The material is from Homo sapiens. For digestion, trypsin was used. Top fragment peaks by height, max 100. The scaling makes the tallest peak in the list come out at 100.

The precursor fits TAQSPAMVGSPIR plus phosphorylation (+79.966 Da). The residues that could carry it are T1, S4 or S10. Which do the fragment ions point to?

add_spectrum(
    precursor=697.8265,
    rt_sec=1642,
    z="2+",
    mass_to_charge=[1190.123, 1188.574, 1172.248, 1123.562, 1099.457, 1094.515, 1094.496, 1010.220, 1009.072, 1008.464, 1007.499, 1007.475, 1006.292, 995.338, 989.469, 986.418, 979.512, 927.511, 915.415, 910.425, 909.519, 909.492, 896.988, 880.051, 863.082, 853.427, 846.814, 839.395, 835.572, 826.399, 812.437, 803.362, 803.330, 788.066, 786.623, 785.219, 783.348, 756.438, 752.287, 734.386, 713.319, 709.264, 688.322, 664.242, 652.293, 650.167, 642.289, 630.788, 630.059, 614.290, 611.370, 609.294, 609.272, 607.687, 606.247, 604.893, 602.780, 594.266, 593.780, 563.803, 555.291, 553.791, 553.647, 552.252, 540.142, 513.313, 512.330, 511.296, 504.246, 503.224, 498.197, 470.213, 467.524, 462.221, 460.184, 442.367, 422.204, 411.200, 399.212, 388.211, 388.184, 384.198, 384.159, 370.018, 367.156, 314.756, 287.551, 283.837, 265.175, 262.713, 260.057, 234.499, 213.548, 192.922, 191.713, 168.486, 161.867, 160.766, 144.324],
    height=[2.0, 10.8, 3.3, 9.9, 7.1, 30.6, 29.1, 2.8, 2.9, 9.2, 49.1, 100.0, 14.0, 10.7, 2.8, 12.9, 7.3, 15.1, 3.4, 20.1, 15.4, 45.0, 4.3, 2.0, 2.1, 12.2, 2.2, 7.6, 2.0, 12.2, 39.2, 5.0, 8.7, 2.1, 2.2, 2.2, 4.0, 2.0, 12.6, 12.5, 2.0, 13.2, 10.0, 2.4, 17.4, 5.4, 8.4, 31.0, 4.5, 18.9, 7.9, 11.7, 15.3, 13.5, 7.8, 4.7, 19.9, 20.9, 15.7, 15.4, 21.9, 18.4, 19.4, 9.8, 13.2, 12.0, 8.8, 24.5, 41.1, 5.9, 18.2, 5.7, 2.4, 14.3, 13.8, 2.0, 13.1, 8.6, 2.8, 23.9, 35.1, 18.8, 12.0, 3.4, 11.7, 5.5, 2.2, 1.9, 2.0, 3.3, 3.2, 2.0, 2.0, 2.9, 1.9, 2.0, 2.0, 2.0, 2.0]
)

S10 accounts for b4 at 388.184, y9^2 at 504.246 and y9 at 1007.475, which S4 cannot do. Evidence: b4 at 388.184, y9^2 at 504.246 and y9 at 1007.475. Fits S10. Does not fit T1. The modification is located at S10, i.e. TAQSPAMVGS[Phospho]PIR.

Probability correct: 99%
Labelled peaks:
388.18 → b4
504.25 → y9^2
511.30 → y5-H3PO4
552.25 → y4
602.78 → y11-H2O^2
609.27 → y5
812.44 → y8-H3PO4
839.40 → y7
909.49 → y9-H3PO4
910.43 → y8
989.47 → y9-H2O
1007.48 → y9
1094.52 → y10